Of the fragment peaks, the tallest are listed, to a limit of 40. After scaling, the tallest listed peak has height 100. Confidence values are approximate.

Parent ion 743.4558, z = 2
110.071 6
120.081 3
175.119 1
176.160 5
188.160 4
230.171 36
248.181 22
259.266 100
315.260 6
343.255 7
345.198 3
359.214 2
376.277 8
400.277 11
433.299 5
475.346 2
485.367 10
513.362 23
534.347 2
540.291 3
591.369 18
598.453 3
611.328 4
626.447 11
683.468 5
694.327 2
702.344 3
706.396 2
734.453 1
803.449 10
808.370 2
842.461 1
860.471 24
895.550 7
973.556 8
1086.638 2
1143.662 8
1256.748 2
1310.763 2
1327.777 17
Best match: (tmt)-IGLIGPN(deam)GTGK(tmt)
Assignment confidence: confident
Mods: a TMT 6/10/11-plex tag on the N-terminus, deamidation on N7 and a TMT 6/10/11-plex tag on K11; Formula: C61[13C]8H118N14[15N]2O19; Calculated monoisotopic mass: 1484.8968 Da; Precursor mass error: +0.1 ppm; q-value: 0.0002; From protein: Uncharacterized ABC transporter ATP-binding protein YfmR (yfmR, O06476); Species: Bacillus subtilis; Observed mass: 1484.897 Da
Annotation: 376.277 (y1), 433.299 (y2), 534.347 (y3), 591.369 (y4), 706.396 (y5), 803.449 (y6), 860.471 (y7), 973.556 (y8), 1086.638 (y9), 1143.662 (y10), 343.255 (b1), 400.277 (b2), 513.362 (b3), 626.447 (b4), 683.468 (b5), 895.550 (b7), 842.461 (y7-H2O), 315.260 (a1), 485.367 (a3), 598.453 (a4), 734.453 (precursor-H2O 2+), 230.171 (whole tag)

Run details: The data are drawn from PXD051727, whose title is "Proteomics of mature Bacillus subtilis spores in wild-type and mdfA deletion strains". The biological source of the sample is Bacillus subtilis PY79. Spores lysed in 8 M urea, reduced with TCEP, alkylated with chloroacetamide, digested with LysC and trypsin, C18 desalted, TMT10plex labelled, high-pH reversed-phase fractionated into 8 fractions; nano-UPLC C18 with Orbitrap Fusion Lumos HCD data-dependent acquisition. Sample details: strain: PY79; material: mature spores; extract: high pH reversed-phase peptide fraction; fraction: 6. Proteins were subjected to digestion with trypsin.